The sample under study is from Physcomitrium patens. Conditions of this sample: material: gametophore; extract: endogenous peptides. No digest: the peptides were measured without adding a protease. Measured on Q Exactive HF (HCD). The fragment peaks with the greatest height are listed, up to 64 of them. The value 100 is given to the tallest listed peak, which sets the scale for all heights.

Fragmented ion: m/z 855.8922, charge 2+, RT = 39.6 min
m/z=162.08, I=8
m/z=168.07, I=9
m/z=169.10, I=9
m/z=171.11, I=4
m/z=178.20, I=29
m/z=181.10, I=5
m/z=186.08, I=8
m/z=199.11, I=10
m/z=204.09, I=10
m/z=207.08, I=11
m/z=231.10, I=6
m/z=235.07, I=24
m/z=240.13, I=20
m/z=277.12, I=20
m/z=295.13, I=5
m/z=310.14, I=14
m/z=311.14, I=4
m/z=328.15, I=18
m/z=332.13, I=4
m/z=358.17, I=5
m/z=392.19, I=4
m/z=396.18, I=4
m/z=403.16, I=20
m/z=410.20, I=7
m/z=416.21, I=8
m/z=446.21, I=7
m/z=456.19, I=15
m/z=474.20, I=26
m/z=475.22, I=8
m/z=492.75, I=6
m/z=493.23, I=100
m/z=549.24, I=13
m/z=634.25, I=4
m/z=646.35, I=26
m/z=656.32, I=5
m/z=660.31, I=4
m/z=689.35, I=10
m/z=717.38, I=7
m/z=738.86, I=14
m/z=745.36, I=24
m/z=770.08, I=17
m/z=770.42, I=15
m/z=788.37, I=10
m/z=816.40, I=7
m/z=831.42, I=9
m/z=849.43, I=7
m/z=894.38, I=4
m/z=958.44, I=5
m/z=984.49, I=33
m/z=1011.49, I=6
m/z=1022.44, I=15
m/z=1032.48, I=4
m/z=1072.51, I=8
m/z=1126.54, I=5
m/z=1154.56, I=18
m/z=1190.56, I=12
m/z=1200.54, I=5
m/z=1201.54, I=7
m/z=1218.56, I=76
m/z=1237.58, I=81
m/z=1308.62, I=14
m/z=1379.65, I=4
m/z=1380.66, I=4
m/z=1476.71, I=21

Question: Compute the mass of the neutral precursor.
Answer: 1709.770 Da, which is the difference m/z − 1.00728 multiplied by 2.

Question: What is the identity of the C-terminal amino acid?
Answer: Phenylalanine, symbol F.

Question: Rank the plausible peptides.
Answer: M[+15.9949]SPAAPEGHQPVPTEF - 99%

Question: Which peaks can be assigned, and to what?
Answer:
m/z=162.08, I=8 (unknown)
m/z=168.07, I=9 (unknown)
m/z=169.10, I=9 (int(PA))
m/z=171.11, I=4 (int(PT-CO))
m/z=178.20, I=29 (unknown)
m/z=181.10, I=5 (int(PT-H2O))
m/z=186.08, I=8 (unknown)
m/z=199.11, I=10 (int(PT))
m/z=204.09, I=10 (unknown)
m/z=207.08, I=11 (a2)
m/z=231.10, I=6 (int(TE))
m/z=235.07, I=24 (b2)
m/z=240.13, I=20 (int(PAA))
m/z=277.12, I=20 (y2-H2O)
m/z=295.13, I=5 (y2)
m/z=310.14, I=14 (int(PTE-H2O))
m/z=311.14, I=4 (unknown)
m/z=328.15, I=18 (int(PTE))
m/z=332.13, I=4 (b3)
m/z=358.17, I=5 (unknown)
m/z=392.19, I=4 (unknown)
m/z=396.18, I=4 (y3)
m/z=403.16, I=20 (b4)
m/z=410.20, I=7 (b5-CH4SO)
m/z=416.21, I=8 (unknown)
m/z=446.21, I=7 (a5)
m/z=456.19, I=15 (b5-H2O)
m/z=474.20, I=26 (b5)
m/z=475.22, I=8 (y4-H2O)
m/z=492.75, I=6 (unknown)
m/z=493.23, I=100 (y4)
m/z=549.24, I=13 (int(PEGHQ))
m/z=634.25, I=4 (unknown)
m/z=646.35, I=26 (unknown)
m/z=656.32, I=5 (unknown)
m/z=660.31, I=4 (unknown)
m/z=689.35, I=10 (y6)
m/z=717.38, I=7 (unknown)
m/z=738.86, I=14 (y14^2+)
m/z=745.36, I=24 (unknown)
m/z=770.08, I=17 (unknown)
m/z=770.42, I=15 (unknown)
m/z=788.37, I=10 (unknown)
m/z=816.40, I=7 (unknown)
m/z=831.42, I=9 (unknown)
m/z=849.43, I=7 (unknown)
m/z=894.38, I=4 (b9)
m/z=958.44, I=5 (b10-CH4SO)
m/z=984.49, I=33 (unknown)
m/z=1011.49, I=6 (y9)
m/z=1022.44, I=15 (b10)
m/z=1032.48, I=4 (unknown)
m/z=1072.51, I=8 (unknown)
m/z=1126.54, I=5 (unknown)
m/z=1154.56, I=18 (b12-CH4SO)
m/z=1190.56, I=12 (a12)
m/z=1200.54, I=5 (b12-H2O)
m/z=1201.54, I=7 (b12-H2O 13C)
m/z=1218.56, I=76 (b12)
m/z=1237.58, I=81 (y11)
m/z=1308.62, I=14 (y12)
m/z=1379.65, I=4 (y13)
m/z=1380.66, I=4 (y13 13C)
m/z=1476.71, I=21 (y14)

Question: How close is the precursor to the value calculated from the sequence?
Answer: Referenced to the computed m/z of 855.8932, the error is -1.2 ppm.

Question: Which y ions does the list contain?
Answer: y2, y3, y4, y6, y9, y11, y12, y13 and y14.

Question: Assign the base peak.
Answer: That peak, m/z 493.23, is y4: the last 4 residues (PTEF), charge 1+.

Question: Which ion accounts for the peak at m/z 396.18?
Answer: Peak m/z 396.18 -> y3: the last 3 residues (TEF), charge 1+.